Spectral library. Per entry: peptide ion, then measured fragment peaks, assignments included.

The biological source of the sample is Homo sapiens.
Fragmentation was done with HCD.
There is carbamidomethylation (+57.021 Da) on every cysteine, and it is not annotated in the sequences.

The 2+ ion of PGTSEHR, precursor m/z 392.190
Mz:110.072; int:8; label:immonium H
Mz:120.081; int:3
Mz:127.087; int:11; label:a(2)
Mz:129.103; int:3
Mz:130.087; int:1
Mz:147.113; int:3
Mz:149.024; int:33
Mz:155.082; int:25; label:b(2)
Mz:157.109; int:2; label:y(1)-18
Mz:158.093; int:5; label:y(1)-17
Mz:159.077; int:3; label:int GT
Mz:167.035; int:1
Mz:171.077; int:1
Mz:175.120; int:44; label:y(1)
Mz:210.125; int:5
Mz:212.105; int:1
Mz:217.084; int:1; label:int SE
Mz:217.135; int:2
Mz:228.099; int:2
Mz:238.120; int:3; label:b(3)-18
Mz:244.167; int:3
Mz:245.130; int:3
Mz:249.101; int:2; label:int EH-18
Mz:252.148; int:5
Mz:256.130; int:6; label:b(3)
Mz:267.110; int:3; label:int EH
Mz:277.143; int:3
Mz:278.125; int:1
Mz:294.168; int:7; label:y(2)-18
Mz:295.154; int:4; label:y(2)-17
Mz:300.120; int:1
Mz:306.150; int:12; label:y(5)-18(2+)
Mz:312.180; int:68; label:y(2)
Mz:318.122; int:1
Mz:325.152; int:4; label:b(4)-18
Mz:330.165; int:2
Mz:334.662; int:5; label:y(6)-18(2+)
Mz:339.170; int:3
Mz:343.668; int:3; label:y(6)(2+)
Mz:361.177; int:3
Mz:383.188; int:8; label:precursor-18(2+)
Mz:423.212; int:1; label:y(3)-18
Mz:441.224; int:8; label:y(3)
Mz:484.216; int:2
Mz:494.205; int:2
Mz:510.243; int:1; label:y(4)-18
Mz:511.230; int:3; label:y(4)-17
Mz:512.213; int:4
Mz:528.256; int:27; label:y(4)
Mz:529.339; int:1
Mz:585.274; int:1
Mz:591.255; int:1; label:b(6)-18
Mz:607.265; int:4
Mz:608.279; int:3
Mz:609.269; int:1; label:b(6)
Mz:611.293; int:3; label:y(5)-18
Mz:612.283; int:2; label:y(5)-17
Mz:626.292; int:3
Mz:629.304; int:30; label:y(5)
Mz:642.303; int:3
Mz:650.304; int:1
Mz:651.295; int:3
Mz:668.315; int:27; label:y(6)-18
Mz:686.325; int:100; label:y(6)
Confidence: 90%

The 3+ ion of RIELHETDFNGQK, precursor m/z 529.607
Mz:110.072; int:80; label:immonium H
Mz:120.082; int:15; label:immonium F
Mz:129.103; int:31; label:y(1)-18
Mz:130.087; int:16; label:y(1)-17
Mz:136.077; int:5
Mz:147.114; int:21; label:y(1)
Mz:172.072; int:4; label:int NG
Mz:240.136; int:6
Mz:251.151; int:5; label:int LH
Mz:257.162; int:5; label:y(2)-18
Mz:258.146; int:9; label:y(2)-17
Mz:262.120; int:3; label:int FN
Mz:267.110; int:4; label:int HE
Mz:297.157; int:4; label:y(5)(2+)
Mz:311.197; int:44
Mz:315.168; int:4; label:y(3)-17
Mz:319.142; int:4; label:int FNG
Mz:325.194; int:60; label:b(5)(2+)
Mz:332.195; int:13; label:y(3)
Mz:371.242; int:8; label:a(3)
Mz:375.719; int:11
Mz:382.210; int:5; label:b(3)-17
Mz:389.716; int:38; label:b(6)(2+)
Mz:399.237; int:58; label:b(3)
Mz:429.217; int:5
Mz:431.234; int:5; label:b(7)-18(2+)
Mz:440.241; int:14; label:b(7)(2+)
Mz:446.237; int:11; label:y(4)
Mz:484.327; int:21; label:a(4)
Mz:488.748; int:14; label:b(8)-18(2+)
Mz:495.298; int:4; label:b(4)-17
Mz:497.754; int:57; label:b(8)(2+)
Mz:512.323; int:100; label:b(4)
Mz:517.929; int:7
Mz:518.258; int:9
Mz:523.602; int:21; label:precursor-18(3+)
Mz:523.934; int:33; label:precursor-17(3+)
Mz:538.247; int:10; label:y(9)(2+)
Mz:557.290; int:9
Mz:571.290; int:14; label:b(9)(2+)
Mz:576.280; int:5; label:y(5)-17
Mz:593.309; int:20; label:y(5)
Mz:595.298; int:4
Mz:614.316; int:4
Mz:619.805; int:5
Mz:621.387; int:8; label:a(5)
Mz:628.314; int:13; label:b(10)(2+)
Mz:628.813; int:14; label:b(10)(2+) 13C
Mz:647.817; int:6; label:b(11)-18(2+)
Mz:648.315; int:8; label:b(11)-17(2+)
Mz:649.383; int:37; label:b(5)
Mz:656.331; int:5
Mz:656.822; int:26; label:b(11)(2+)
Mz:665.336; int:8
Mz:708.334; int:17; label:y(6)
Mz:721.348; int:7
Mz:778.423; int:8; label:b(6)
Mz:782.362; int:5
Mz:792.361; int:9; label:y(7)-17
Mz:809.383; int:36; label:y(7)
Mz:920.414; int:7; label:y(8)-18
Mz:921.410; int:9
Mz:938.428; int:29; label:y(8)
Mz:994.510; int:9; label:b(8)
Confidence: 99%

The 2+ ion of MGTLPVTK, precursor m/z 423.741
Mz:110.072; int:2
Mz:116.053; int:2
Mz:120.081; int:6
Mz:129.103; int:25; label:y(1)-18
Mz:130.065; int:6
Mz:130.087; int:14; label:y(1)-17
Mz:136.076; int:2
Mz:147.113; int:16; label:y(1)
Mz:159.079; int:2; label:int GT
Mz:159.092; int:14
Mz:161.074; int:6; label:a(2)
Mz:161.092; int:2
Mz:169.134; int:18; label:int PV-28
Mz:170.060; int:8
Mz:175.119; int:14
Mz:183.149; int:2
Mz:185.165; int:7
Mz:187.145; int:5; label:int TL-28
Mz:189.070; int:15; label:b(2)
Mz:189.088; int:9
Mz:197.129; int:15; label:int PV
Mz:201.124; int:3; label:int VT
Mz:208.014; int:3
Mz:212.140; int:3
Mz:215.139; int:3; label:int TL
Mz:217.083; int:3
Mz:226.156; int:7
Mz:230.150; int:12; label:y(2)-18
Mz:241.099; int:2
Mz:246.092; int:2
Mz:248.161; int:44; label:y(2)
Mz:254.150; int:11
Mz:272.107; int:8; label:b(3)-18
Mz:280.165; int:7; label:int PVT-18
Mz:288.205; int:5
Mz:290.118; int:9; label:b(3)
Mz:298.176; int:19; label:int PVT
Mz:347.228; int:3; label:y(3)
Mz:349.217; int:5; label:y(7)-18(2+)
Mz:351.206; int:2
Mz:357.196; int:9
Mz:369.223; int:12
Mz:426.271; int:8; label:y(4)-18
Mz:438.234; int:2
Mz:444.283; int:100; label:y(4)
Mz:450.272; int:9
Mz:470.272; int:8
Mz:488.309; int:2
Mz:517.311; int:2
Mz:518.300; int:3
Mz:532.272; int:2
Mz:533.315; int:2
Mz:539.357; int:3; label:y(5)-18
Mz:551.320; int:6
Mz:557.366; int:12; label:y(5)
Mz:588.349; int:9
Mz:631.378; int:5
Mz:632.375; int:8
Mz:656.354; int:2
Mz:658.418; int:14; label:y(6)
Mz:659.388; int:11
Mz:697.430; int:27; label:y(7)-18
Mz:707.412; int:3
Mz:715.437; int:65; label:y(7)
Confidence: 99%